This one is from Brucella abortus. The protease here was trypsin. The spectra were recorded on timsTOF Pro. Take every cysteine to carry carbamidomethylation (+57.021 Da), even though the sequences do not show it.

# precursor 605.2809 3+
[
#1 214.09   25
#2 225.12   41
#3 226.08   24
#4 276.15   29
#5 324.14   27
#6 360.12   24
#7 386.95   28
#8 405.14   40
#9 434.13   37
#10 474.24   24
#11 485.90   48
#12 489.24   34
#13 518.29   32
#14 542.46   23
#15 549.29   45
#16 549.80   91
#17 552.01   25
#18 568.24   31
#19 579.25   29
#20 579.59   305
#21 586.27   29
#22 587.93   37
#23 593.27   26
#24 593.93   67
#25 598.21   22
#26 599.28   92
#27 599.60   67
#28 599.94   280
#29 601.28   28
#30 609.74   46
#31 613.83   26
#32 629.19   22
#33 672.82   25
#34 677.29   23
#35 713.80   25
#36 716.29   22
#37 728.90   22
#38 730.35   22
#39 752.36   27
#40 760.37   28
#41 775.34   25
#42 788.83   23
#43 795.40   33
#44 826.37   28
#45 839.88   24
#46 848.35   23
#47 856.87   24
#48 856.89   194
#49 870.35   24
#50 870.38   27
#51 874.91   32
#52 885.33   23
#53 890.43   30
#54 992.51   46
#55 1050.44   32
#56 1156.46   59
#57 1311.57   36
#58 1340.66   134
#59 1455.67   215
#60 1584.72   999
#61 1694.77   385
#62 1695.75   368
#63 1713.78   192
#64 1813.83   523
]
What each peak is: 276.15 = y2, 485.90 = y11^3, 518.29 = y4, 549.29 = y8^2, 599.28 = precursor-18^3, 599.60 = precursor-17^3, 856.89 = y13^2, 1340.66 = y10, 1455.67 = y11, 1584.72 = y12, 1694.77 = y13-18, 1695.75 = y13-17, 1813.83 = precursor
Potential peptides:
#1 TQEDNEFRFEELEK [99%]
Mods: none; Chemical formula: C78H116N20O30; Share of listed intensity explained: 58%; Bonds covered: 7 of 13; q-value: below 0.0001; Source protein: Cell division coordinator CpoB (cpoB, Q57BI7); Location: 157-170; Precursor neutral mass: 1812.821 Da; Residues whose order the peaks leave open: N5-E6, F7-E10, E11-L12, E13-K14